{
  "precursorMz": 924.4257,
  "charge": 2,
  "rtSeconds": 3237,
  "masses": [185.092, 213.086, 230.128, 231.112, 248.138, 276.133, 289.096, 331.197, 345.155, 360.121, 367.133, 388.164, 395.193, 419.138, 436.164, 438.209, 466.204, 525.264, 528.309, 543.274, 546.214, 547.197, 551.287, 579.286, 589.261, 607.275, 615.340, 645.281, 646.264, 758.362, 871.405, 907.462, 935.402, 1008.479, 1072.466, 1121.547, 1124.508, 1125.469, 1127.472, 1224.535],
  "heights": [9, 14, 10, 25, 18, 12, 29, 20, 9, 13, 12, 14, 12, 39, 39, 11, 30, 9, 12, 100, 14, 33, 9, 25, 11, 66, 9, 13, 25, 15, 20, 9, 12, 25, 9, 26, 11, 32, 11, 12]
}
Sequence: QFC(cam)QVIHDNVPDM(ox)TK
ID confidence: probable
Other possibilities: none found
Modified residues: carbamidomethylation on C3 and oxidation on M13
Molecular formula: C78H122N22O26S2
Calculated monoisotopic mass: 1846.8342 Da
Precursor error: +1.4 ppm
Explained intensity: 79%
Backbone bonds with an ion: 6 of 14
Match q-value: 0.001
From protein: EF-hand domain-containing protein (g.40044, A0A1B6FWI5)
Residues: 112-126
Measured neutral mass: 1846.837 Da
What each peak is: 185.092 is internal PD-CO; 213.086 is internal PD; 248.138 is a2; 276.133 is b2; 289.096 is internal C(cam)Q; 331.197 is y3-CH4SO; 360.121 is internal PDM(ox); 367.133 is internal HDN; 388.164 is internal C(cam)QV; 395.193 is y3; 419.138 is b3-NH3; 436.164 is b3; 466.204 is internal HDNV; 543.274 is y5-CH4SO; 546.214 is b4-H2O; 547.197 is b4-NH3; 589.261 is y5-H2O; 607.275 is y5; 645.281 is b5-H2O; 646.264 is b5-NH3; 758.362 is b6-H2O; 871.405 is y8-CH4SO; 935.402 is y8; 1072.466 is y9; 1121.547 is y10-CH4SO; 1125.469 is b9-NH3; 1224.535 is b10-NH3

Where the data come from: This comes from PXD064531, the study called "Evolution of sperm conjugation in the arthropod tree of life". Proteolytic enzyme: trypsin. MS used: Orbitrap Fusion Lumos.